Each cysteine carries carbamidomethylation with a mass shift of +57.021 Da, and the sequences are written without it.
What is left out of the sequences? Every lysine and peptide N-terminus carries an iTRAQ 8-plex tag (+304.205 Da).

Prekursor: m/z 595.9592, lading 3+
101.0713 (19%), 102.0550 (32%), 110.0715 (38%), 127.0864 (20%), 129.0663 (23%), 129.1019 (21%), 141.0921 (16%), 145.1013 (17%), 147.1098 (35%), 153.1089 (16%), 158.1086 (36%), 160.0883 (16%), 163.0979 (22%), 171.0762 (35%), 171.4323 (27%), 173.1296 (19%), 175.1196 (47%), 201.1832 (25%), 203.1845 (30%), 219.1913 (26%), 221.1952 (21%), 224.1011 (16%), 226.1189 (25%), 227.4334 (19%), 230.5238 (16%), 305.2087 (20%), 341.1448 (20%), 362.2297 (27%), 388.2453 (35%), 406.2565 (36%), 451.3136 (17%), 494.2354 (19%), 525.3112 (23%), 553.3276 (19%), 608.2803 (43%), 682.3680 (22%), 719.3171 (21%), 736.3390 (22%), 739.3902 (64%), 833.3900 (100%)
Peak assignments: 175.1196 y_1, 494.2354 y_4, 608.2803 y_5, 736.3390 y_6, 833.3900 y_7, 406.2565 b_1, 553.3276 b_2, 682.3680 b_3, 739.3902 b_4, 719.3171 y_6-NH3, 341.1448 DPQ internal, 101.0713 imm. Q, 102.0550 imm. E
Sequence: TFEGVDPQNTSMR
Estimated confidence: 99%
PTMs: only the fixed ones
Monoisotopic mass: 1784.8670 Da
Intensity explained: 42%
Bonds covered: 9 of 12
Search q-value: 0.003
Protein's organism: Capra hircus

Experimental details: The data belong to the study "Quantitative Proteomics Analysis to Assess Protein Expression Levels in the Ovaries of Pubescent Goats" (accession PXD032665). Taxon: Capra hircus. Sample conditions: strain: Anhui white goat; material: ovary; itraq mix: prepubertal and pubertal ovaries. The enzyme used for digestion was trypsin. Measurements were performed with Q Exactive HF as the instrument.